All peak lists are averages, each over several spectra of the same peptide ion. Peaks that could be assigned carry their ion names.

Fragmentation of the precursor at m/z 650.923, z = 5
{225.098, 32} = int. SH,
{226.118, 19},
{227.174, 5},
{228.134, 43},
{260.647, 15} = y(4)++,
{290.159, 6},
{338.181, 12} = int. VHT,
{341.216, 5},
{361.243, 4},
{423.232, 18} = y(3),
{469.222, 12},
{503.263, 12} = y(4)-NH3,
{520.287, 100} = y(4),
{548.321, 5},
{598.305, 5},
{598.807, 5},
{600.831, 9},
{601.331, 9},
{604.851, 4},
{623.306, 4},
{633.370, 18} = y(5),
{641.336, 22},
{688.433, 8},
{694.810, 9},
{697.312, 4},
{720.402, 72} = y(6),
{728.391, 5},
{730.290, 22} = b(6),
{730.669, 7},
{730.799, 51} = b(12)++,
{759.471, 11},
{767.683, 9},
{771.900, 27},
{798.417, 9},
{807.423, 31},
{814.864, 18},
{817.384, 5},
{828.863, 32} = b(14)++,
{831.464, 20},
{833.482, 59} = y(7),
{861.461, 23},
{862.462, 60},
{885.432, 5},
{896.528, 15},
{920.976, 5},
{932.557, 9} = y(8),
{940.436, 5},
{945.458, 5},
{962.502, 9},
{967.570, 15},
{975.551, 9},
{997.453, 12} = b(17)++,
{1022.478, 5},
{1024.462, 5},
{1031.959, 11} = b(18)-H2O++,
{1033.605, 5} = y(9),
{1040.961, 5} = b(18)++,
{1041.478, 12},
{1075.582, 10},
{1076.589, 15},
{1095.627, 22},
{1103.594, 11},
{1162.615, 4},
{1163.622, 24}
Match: SC(cam)RPNDEAC(cam)VRDPVHTVSHTVISLPTFR (fairly confident)
Modified residues: carbamidomethylation on C2 and carbamidomethylation on C9
Formula: C137H220N44O44S2
Monoisotopic mass: 3249.5771 Da
Share of listed intensity explained: 45%
Bonds covered: 12 of 27
Protein match: Fibulin-1 (Fbln1, Q08879)
Stretches of unproven order: S1-D6, E7-D12, P13-V14, H15-V17, T26-R28

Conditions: The sample material stems from Mus musculus. Precursor fragmentation: HCD.